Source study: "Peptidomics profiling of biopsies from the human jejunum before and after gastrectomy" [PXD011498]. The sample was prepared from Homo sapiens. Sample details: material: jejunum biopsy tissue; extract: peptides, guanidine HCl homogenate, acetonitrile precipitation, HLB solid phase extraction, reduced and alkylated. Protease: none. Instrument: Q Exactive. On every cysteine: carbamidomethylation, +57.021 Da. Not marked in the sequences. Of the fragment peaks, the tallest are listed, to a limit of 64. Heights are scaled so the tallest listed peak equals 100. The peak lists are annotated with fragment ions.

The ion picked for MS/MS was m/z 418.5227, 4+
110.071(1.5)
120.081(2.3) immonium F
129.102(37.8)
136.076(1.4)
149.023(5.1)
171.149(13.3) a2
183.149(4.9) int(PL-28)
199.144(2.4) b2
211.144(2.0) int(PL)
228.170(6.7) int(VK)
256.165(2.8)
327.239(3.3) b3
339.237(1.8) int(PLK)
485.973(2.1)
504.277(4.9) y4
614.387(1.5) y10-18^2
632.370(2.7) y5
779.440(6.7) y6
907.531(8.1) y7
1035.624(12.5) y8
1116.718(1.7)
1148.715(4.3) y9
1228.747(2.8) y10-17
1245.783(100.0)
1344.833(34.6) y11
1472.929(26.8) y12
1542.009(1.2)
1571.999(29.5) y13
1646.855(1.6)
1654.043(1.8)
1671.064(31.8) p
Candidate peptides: {"VVKVPLKKFKSIRE": "99%"}
Elemental formula: C79H139N21O18
From protein: Gastricsin (PGC, P20142)
Protein positions: 18-31
Organism: Homo sapiens
Neutral mass: 1670.062 Da